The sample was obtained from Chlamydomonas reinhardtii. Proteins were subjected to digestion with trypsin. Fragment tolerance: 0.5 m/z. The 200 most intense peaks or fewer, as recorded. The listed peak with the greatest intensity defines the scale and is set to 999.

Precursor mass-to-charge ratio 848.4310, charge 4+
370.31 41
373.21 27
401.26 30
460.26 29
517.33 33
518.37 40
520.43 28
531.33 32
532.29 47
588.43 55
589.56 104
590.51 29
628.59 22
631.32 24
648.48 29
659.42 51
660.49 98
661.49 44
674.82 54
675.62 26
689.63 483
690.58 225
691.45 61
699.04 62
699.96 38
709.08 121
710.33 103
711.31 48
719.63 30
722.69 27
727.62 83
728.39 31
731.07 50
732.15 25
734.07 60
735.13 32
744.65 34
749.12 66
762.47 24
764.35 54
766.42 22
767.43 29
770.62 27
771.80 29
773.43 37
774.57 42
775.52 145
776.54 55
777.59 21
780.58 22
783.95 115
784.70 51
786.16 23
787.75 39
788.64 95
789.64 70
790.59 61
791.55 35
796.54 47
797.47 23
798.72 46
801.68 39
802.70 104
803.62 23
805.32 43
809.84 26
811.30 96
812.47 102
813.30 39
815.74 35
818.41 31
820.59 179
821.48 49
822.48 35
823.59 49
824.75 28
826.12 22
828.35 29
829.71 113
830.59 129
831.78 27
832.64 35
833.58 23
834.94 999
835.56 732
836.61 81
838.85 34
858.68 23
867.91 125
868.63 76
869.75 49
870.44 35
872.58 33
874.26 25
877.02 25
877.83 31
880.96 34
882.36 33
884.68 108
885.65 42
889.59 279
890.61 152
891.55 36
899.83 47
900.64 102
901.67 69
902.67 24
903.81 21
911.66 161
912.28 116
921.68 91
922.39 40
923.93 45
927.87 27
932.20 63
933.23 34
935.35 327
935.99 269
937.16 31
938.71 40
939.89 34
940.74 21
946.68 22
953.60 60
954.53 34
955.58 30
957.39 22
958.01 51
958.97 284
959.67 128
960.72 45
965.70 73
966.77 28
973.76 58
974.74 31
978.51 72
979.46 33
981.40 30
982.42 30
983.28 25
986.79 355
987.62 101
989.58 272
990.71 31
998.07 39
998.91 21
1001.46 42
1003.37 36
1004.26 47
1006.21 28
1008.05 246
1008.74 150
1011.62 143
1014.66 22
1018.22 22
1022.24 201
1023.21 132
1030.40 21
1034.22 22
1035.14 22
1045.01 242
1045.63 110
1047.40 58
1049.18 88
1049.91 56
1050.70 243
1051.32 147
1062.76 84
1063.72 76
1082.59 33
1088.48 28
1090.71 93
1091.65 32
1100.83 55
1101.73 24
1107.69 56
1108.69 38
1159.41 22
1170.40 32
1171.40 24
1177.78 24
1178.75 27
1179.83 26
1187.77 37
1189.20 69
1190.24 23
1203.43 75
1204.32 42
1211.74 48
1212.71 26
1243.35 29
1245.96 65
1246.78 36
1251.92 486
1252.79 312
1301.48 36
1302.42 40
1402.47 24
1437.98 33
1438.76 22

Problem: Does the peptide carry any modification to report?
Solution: Yes, namely carbamidomethylation on C19.

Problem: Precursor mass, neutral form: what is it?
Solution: 3389.695 Da, the result of (m/z minus 1.00728) times 4.

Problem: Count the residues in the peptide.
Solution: Peptide length = 31 residues.

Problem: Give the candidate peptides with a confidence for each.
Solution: LKQFAAMVPPQHAGFFAPC(+57.02)DYLLQAAASGRK
Certainty: 99%

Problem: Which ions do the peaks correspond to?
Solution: b3 370.31, b4 517.33, y5 518.37, b5 588.43, y11++ or y6 589.56, b6 659.42, y7 660.49, y7 13C 661.49, b13++ 710.33, y20+++ 727.62, y14++ 775.52, y8 788.64, y15++ 811.30, b15++ 812.47, y23+++ 834.94, y24+++ 867.91, y16++ 884.68, b8 889.59, b8 13C 890.61, b17++ 921.68, y26+++ 935.35, y27+++ or b26+++ 958.97, y18++ 986.79, y28+++ 1008.05, y10 1014.66, y19++ 1022.24, y20++ 1090.71, b11 1211.74, b11 13C 1212.71, y23++ 1251.92

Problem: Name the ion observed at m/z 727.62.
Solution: The peak at m/z 727.62 is the ion y20+++, which here means the last 20 residues (HAGFFAPCDYLLQAAASGRK), charge 3+.

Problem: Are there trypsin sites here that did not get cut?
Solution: Yes: after K2 and R30 (2 in all).